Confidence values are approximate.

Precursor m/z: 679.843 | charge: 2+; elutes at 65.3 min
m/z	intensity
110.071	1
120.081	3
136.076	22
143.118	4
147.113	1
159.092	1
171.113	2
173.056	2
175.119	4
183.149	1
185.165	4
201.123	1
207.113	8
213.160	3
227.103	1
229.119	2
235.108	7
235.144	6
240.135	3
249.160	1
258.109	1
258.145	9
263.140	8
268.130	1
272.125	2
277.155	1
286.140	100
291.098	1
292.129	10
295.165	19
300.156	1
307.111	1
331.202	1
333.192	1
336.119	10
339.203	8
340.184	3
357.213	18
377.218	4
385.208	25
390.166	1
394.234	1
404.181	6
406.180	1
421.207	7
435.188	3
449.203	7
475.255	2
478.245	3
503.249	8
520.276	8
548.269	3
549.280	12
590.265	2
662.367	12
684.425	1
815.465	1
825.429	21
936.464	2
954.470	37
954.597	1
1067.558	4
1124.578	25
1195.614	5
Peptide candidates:
1) YAGIEYIAAMTR (0.99)
Modified residues: none
Elemental formula: C61H95N15O18S
Theoretical neutral mass: 1357.6700 Da
Intensity explained: 37%
Bond coverage: 9 of 11
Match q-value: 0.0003
Observed mass: 1357.671 Da
Fragment matches: 175.12 = y1, 478.25 = y4, 549.28 = y5, 662.37 = y6, 825.43 = y7, 954.47 = y8, 1067.56 = y9, 1124.58 = y10, 1195.61 = y11, 235.11 = b2, 292.13 = b3, 936.46 = y8-18, 207.11 = a2, 300.16 = int(GIE), 136.08 = Y immonium

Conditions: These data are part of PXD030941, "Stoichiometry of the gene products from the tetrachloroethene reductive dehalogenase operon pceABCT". The digest was prepared with trypsin. Mass spectrometer: Orbitrap Exploris 480.